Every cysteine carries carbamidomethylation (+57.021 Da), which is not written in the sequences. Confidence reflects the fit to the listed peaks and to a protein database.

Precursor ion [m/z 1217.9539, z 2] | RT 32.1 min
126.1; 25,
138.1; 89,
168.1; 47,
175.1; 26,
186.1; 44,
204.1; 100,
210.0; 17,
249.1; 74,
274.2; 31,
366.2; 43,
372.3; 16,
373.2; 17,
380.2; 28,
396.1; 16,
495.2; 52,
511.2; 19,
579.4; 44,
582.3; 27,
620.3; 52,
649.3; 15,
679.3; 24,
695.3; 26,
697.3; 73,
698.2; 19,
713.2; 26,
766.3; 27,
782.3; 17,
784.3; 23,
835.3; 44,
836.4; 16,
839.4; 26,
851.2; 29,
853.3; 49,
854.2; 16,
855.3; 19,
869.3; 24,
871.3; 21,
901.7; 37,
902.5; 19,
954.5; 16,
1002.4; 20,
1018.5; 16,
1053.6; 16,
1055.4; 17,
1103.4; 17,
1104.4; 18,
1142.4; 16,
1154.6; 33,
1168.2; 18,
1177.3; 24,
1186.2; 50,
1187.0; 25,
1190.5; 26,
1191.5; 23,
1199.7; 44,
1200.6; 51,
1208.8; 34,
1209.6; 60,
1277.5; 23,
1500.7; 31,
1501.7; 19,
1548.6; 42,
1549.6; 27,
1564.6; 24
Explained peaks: 175.1 y1, 249.1 b2, 380.2 b3, 495.2 b4, 582.3 b5, 679.3 b6-H2O, 695.3 y5, 697.3 b6, 698.2 b6 M+1, 766.3 b7-H2O, 784.3 b7, 853.3 b8-H2O, 855.3 y6, 871.3 b8, 1018.5 y7, 1055.4 b10, 1142.4 b11, 1208.8 precursor-H2O^2+, 1564.6 y13
Best candidate: (pyro)-QHMDSDSSPSSSSTYCNQM(ox)MR 50% or (pyro)-QHMDSDSSPSSSSTYCNQMM(ox)R 45%
Same sequence; the site is what is uncertain.
Protein match: Ribonuclease pancreatic (RNASE1, P07998) | Residues: 39-59

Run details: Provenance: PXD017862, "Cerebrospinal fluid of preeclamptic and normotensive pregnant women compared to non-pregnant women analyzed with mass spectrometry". Biological source: Homo sapiens. The sample: material: cerebrospinal fluid. Cleavage enzyme: trypsin. Note that the data were acquired on Orbitrap Fusion Lumos with HCD fragmentation. Fragment tolerance: 0.5 m/z.